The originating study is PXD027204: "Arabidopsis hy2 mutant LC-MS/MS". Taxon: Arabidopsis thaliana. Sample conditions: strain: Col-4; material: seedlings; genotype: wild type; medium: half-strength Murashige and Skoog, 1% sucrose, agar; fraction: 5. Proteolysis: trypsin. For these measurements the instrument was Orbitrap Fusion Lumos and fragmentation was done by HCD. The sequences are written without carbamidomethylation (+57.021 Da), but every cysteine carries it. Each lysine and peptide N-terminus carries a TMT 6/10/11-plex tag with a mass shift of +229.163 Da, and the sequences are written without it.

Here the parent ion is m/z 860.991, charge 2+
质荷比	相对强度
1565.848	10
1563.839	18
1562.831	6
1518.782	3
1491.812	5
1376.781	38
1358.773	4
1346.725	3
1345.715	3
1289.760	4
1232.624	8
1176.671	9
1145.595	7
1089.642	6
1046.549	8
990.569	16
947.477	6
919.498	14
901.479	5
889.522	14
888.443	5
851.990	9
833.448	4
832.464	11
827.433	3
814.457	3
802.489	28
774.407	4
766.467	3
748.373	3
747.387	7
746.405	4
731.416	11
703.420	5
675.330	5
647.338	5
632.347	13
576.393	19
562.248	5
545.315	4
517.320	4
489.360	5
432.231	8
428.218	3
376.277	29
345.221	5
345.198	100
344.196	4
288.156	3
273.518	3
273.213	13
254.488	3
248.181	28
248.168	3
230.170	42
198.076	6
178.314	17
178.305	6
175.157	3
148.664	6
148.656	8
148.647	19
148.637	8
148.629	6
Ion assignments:
ion	m/z
y1	376.277
y2	489.360
y3	576.393
y5	802.489
y6	889.522
y7	990.569
y8	1089.642
y9	1176.671
y10	1289.760
y11	1376.781
b1	345.198
b2	432.231
b3	545.315
b4	632.347
b5	731.416
b6	832.464
b7	919.498
b9	1145.595
b10	1232.624
b11	1345.715
y11-H2O	1358.773
b6-H2O	814.457
b7-H2O	901.479
a3	517.320
a5	703.420
prec-H2O++	851.990
internal SLS	288.156
cleaved tag	230.170
b11 iso1	1346.725
Best candidate: N[Deamidated]SLSVTSPESIK - 99%
Explained intensity: 64%
Bond coverage: 10 of 11
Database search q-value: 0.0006
Order not shown by the fragments: P8-E9